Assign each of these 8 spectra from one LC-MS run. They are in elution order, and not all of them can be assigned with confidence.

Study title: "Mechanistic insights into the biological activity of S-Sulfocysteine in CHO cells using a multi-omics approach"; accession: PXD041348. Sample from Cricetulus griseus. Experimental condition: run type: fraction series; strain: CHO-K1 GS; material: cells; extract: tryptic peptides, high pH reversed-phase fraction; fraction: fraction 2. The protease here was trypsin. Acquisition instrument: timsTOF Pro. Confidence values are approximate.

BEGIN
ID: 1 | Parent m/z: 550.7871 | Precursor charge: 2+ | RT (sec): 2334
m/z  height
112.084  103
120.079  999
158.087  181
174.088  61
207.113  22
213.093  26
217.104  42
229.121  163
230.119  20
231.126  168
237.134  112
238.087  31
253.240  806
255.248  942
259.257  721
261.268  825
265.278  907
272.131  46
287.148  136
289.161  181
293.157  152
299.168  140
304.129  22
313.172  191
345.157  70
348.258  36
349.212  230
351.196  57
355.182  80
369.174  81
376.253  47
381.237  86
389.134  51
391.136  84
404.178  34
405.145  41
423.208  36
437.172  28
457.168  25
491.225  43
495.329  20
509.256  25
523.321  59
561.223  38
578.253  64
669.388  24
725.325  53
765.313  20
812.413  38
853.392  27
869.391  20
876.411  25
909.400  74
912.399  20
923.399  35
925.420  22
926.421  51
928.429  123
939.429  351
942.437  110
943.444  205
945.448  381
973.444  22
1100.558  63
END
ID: [+304.2071]-AFSSDNR
Probability: 0.50
Could also be: anything else 0.50
Observed mass: 1099.560 Da
Marked peaks:
y2: 289.161
y4: 491.225
y5: 578.253
y6: 725.325
b1: 376.253
b2: 523.321
b5: 812.413
y2-NH3: 272.131
y5-NH3: 561.223
a1: 348.258
a2: 495.329
imm F: 120.079

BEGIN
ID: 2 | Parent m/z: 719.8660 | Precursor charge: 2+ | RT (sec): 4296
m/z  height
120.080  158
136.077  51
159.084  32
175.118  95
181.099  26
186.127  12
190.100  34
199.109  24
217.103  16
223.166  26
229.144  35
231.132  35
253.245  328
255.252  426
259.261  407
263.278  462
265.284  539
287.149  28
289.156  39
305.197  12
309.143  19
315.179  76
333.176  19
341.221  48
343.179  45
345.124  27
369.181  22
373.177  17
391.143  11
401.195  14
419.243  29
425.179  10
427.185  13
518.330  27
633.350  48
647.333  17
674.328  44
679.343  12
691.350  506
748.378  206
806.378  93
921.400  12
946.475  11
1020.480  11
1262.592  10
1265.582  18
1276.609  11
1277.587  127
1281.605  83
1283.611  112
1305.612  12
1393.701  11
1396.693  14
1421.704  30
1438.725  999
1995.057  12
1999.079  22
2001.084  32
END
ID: [+304.2071]-NVDDPTGNFR
Probability: 0.99
Could also be: nothing close
Formula: C55[13C]7H96N16[15N]2O21
Protein match: Lectin, mannose-binding 2 (Lman2, G3H177)
Observed mass: 1437.717 Da
Marked peaks:
y1: 175.118
y6: 691.350
y7: 806.378
y8: 921.400
y9: 1020.480
b2: 518.330
b3: 633.350
b4: 748.378
b6: 946.475
y6-NH3: 674.328
parent: 1438.725
imm F: 120.080

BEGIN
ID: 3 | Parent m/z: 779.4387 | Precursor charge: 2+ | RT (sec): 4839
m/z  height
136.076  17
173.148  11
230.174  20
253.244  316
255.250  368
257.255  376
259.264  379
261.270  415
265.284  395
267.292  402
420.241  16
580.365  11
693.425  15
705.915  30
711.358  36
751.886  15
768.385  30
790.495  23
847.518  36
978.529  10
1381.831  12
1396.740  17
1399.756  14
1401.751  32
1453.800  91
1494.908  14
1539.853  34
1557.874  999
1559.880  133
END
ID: [+304.2071]-DYQGPLK[+304.2071]E
Probability: 0.85
Could also be: anything else 0.15
Formula: C58[13C]14H114N12[15N]4O21
Observed mass: 1556.863 Da
Marked peaks:
y2: 580.365
y4: 790.495
y5: 847.518
b1: 420.241
b3: 711.358
b4: 768.385
b6: 978.529
b7^2: 705.915
parent: 1557.874
imm Y: 136.076

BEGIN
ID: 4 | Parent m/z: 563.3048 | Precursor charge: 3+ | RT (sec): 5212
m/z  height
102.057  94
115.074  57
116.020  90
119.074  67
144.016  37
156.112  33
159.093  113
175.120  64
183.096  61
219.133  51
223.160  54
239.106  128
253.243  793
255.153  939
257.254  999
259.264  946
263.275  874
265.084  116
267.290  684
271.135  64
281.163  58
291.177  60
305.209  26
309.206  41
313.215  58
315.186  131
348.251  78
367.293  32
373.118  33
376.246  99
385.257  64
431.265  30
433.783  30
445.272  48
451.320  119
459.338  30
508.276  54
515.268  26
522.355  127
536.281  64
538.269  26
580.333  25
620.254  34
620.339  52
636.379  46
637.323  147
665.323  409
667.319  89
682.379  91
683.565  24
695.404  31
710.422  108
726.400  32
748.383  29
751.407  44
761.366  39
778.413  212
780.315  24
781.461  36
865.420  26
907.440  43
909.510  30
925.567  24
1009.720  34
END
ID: [+304.2071]-AC[+57.0215]ELEVC[+57.0215]AK[+304.2071]
Probability: 0.99
Could also be: nothing close
Formula: C59[13C]14H124N14[15N]4O22S2
Observed mass: 1686.893 Da
Marked peaks:
y1: 451.320
y2: 522.355
y3: 682.379
y4: 781.461
b1: 376.246
b2: 536.281
b3: 665.323
b4: 778.413
b5: 907.440
a1: 348.251
a3: 637.323

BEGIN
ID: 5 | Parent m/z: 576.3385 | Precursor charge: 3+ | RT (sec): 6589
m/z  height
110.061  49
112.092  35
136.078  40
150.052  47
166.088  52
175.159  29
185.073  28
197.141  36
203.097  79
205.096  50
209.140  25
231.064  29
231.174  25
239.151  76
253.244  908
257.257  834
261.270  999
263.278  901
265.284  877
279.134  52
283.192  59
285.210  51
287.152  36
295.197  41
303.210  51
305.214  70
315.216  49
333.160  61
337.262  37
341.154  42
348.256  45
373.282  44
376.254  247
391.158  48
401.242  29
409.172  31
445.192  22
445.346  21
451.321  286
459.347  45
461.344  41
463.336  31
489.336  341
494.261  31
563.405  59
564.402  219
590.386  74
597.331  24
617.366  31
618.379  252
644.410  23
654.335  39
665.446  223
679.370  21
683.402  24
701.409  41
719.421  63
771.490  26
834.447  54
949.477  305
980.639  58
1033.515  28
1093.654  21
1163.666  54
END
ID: [+304.2071]-AIETDDLTIK[+304.2071]
Probability: 0.99
Could also be: nothing close
Formula: C64[13C]14H133N13[15N]4O25
Observed mass: 1725.994 Da
Marked peaks:
y1: 451.321
y2: 564.402
y3: 665.446
b1: 376.254
b2: 489.336
b3: 618.379
b4: 719.421
b5: 834.447
b6: 949.477
b4-H2O: 701.409
a1: 348.256
a2: 461.344
a3: 590.386
int(TDDL): 445.192
intact tag: 305.214

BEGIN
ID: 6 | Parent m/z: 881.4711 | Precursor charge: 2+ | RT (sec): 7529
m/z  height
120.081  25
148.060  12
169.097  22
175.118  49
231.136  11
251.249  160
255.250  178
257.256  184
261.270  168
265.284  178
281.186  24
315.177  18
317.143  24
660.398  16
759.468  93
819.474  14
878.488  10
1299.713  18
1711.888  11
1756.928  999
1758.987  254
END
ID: [+304.2071]-VQQVPENISFPAE
Probability: 0.85
Could also be: anything else 0.15
Formula: C73[13C]7H125N17[15N]2O25
Protein match: Isoleucine--tRNA ligase, cytoplasmic (Iars1, G3HP24)
Observed mass: 1760.928 Da
Marked peaks:
y1: 148.060
b3: 660.398
b4: 759.468
b9: 1299.713
imm F: 120.081

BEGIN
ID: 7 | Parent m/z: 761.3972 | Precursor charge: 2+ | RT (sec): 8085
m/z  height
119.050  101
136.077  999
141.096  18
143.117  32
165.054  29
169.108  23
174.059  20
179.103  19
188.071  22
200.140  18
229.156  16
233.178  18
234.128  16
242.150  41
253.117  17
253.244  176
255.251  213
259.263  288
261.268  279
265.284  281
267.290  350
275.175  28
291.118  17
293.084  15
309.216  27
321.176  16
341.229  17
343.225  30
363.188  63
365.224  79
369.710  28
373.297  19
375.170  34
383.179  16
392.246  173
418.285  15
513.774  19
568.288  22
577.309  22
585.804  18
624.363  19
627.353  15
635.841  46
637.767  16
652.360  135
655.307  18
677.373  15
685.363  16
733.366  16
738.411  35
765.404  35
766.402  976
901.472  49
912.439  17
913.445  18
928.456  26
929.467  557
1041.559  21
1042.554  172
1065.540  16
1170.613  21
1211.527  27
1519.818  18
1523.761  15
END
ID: [+304.2071]-SPYNYLQVAY
Probability: 0.99
Could also be: nothing close
Formula: C66[13C]7H105N13[15N]2O20
Observed mass: 1520.780 Da
Marked peaks:
y2: 253.117
b1: 392.246
b3: 652.360
b4: 766.402
b5: 929.467
b6: 1042.554
b7: 1170.613
b5-NH3: 912.439
a3: 624.363
a4: 738.411
a5: 901.472
int(LQ): 242.150
imm Y: 136.077
b5-NH3+i: 913.445

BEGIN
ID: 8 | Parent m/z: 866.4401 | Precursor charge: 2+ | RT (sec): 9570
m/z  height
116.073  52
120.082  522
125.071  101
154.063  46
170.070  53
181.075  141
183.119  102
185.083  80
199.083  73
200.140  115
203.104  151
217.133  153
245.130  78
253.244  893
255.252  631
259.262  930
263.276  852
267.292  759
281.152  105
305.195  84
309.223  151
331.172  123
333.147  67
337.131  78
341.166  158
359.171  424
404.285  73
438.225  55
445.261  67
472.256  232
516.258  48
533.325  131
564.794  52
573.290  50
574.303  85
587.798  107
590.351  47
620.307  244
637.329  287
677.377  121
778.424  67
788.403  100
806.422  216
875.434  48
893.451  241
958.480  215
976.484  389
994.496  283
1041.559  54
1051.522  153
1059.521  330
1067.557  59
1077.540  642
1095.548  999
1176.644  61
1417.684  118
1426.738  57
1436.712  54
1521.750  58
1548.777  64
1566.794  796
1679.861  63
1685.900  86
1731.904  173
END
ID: [+304.2071]-VEGSESTTPFNLF
Probability: 0.99
Could also be: nothing close
Formula: C72[13C]7H119N15[15N]2O26
Observed mass: 1730.866 Da
Marked peaks:
y5: 637.329
b1: 404.285
b2: 533.325
b3: 590.351
b4: 677.377
b5: 806.422
b6: 893.451
b7: 994.496
b8: 1095.548
b12: 1566.794
y5-NH3: 620.307
b5-H2O: 788.403
b6-H2O: 875.434
b7-H2O: 976.484
b8-H2O: 1077.540
b12-H2O: 1548.777
a5: 778.424
a8: 1067.557
int(PFN): 359.171
int(PFNL): 472.256
imm F: 120.082